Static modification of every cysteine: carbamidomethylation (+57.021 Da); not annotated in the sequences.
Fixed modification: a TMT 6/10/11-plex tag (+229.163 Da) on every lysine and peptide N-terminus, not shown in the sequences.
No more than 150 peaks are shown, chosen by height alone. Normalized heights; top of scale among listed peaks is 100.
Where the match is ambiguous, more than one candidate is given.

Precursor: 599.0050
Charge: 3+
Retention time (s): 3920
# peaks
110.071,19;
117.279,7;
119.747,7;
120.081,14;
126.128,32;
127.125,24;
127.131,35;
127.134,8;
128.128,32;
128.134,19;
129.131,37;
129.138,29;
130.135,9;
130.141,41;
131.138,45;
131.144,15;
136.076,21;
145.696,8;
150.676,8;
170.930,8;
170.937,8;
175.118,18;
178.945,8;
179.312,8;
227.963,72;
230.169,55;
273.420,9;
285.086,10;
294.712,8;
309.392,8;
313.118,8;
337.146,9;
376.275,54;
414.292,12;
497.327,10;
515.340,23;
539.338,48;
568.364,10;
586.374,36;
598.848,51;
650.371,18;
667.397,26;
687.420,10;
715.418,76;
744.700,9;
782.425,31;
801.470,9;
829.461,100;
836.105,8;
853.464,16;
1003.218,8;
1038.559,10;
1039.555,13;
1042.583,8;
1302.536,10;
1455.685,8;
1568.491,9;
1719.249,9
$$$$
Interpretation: ALTAENLADQYK
Reliability: 99%
Elemental formula: C74[13C]8H133N17[15N]2O25
Monoisotopic mass: 1793.9929 Da
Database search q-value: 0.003
Taxon: Drosophila melanogaster
Specificity: one end was not made by the enzyme
Residues whose order the peaks leave open: A1-L2
Labelled peaks: 126.128 reporter; 127.125 reporter; 127.131 reporter; 127.134 reporter; 128.128 reporter; 128.134 reporter; 129.131 reporter; 129.138 reporter; 130.135 reporter; 130.141 reporter; 131.138 reporter; 131.144 reporter; 136.076 imm Y; 230.169 tag ion; 376.275 y1+; 414.292 b2+; 497.327 b3-H2O+; 515.340 b3+; 539.338 y2+; 568.364 b4-H2O+; 586.374 b4+; 650.371 y3-NH3+; 667.397 y3+; 687.420 a5+; 715.418 b5+; 782.425 y4+; 801.470 a6+; 829.461 b6+; 853.464 y5+

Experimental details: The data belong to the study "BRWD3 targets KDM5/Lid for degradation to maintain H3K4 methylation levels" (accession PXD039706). The sample comes from Drosophila melanogaster. Experimental condition: material: embryos; time: 18-24 h after egg laying; extract: anti-HA immunoprecipitation; mixed conditions: BRWD3-HA IP and Oregon-R control IP, 3 replicates each. The proteins were cleaved with trypsin. Which instrument and fragmentation? Orbitrap Fusion and HCD.